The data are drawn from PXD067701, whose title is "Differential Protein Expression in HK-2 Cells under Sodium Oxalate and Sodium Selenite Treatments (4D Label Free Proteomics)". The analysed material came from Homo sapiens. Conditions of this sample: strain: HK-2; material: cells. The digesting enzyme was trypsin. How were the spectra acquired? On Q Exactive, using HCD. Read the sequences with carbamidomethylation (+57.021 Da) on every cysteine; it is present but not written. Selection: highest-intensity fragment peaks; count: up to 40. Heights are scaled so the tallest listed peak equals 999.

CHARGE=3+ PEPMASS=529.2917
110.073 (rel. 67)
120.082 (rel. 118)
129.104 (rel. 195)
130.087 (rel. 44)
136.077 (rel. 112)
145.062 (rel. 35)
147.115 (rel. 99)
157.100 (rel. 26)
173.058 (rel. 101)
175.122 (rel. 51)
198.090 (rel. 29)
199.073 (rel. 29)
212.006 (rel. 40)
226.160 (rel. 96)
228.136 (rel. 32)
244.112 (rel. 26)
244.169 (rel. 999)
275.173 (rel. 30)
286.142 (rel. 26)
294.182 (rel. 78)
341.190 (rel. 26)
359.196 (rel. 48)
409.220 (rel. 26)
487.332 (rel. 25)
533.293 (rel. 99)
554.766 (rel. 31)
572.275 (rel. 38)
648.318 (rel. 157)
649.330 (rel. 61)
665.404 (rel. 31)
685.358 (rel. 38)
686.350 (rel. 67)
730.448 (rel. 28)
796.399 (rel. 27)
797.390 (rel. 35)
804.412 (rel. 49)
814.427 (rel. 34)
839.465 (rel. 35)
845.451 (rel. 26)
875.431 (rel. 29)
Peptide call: LKEPSGVAGVDGMLGR, probability 85%
Mods: none
Theoretical neutral mass: 1584.8294 Da
Precursor mass error: +15.0 ppm
Explained intensity: 13%
Backbone bonds with an ion: 6 of 15
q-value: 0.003
Protein match: ATP-dependent RNA helicase DDX54 (DDX54, Q8TDD1)
Taxon: Homo sapiens
Specificity: one end was not made by the enzyme
Peak identities: 648.318 [y6], 533.293 [y5], 175.122 [y1], 804.412 [y8], 839.465 [b9], 875.431 [y9]